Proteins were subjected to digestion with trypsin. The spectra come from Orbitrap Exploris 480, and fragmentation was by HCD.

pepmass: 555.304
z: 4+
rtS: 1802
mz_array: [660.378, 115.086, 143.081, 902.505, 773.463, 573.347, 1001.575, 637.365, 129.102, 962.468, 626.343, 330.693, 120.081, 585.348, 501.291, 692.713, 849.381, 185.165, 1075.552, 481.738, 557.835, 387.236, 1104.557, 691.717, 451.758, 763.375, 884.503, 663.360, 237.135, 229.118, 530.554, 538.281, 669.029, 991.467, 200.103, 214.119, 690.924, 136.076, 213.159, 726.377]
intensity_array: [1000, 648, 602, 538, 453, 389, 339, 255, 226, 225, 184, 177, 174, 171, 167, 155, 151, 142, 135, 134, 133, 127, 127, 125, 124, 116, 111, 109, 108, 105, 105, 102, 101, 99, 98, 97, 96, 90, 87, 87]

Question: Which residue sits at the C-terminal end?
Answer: Lysine (K)

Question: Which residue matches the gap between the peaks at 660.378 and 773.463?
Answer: The residue mass of leucine or isoleucine (L/I) is 113.084, which matches the gap of 113.085.

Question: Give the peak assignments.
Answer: 115.086 a(2) | 129.102 y(1)-H2O | 136.076 imm Y | 143.081 b(2) | 185.165 internal LV-CO | 200.103 internal AQ | 213.159 internal LV | 214.119 b(3) | 229.118 internal VE | 330.693 y(6)^2 | 387.236 y(7)^2 | 451.758 y(8)^2 | 501.291 y(9)^2 | 557.835 y(10)^2 | 573.347 y(5) | 626.343 y(16)^3 | 660.378 y(6) | 669.029 y(17)^3 | 692.713 y(18)^3 | 773.463 y(7) | 884.503 y(8)-H2O | 902.505 y(8) | 991.467 b(9) | 1001.575 y(9)

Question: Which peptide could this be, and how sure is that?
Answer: AAAQTDRYNILVEISGVNRK (confidence 99%)

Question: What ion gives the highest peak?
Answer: Peak at m/z 660.378, assigned y(6): the last 6 residues (SGVNRK), charge 1+.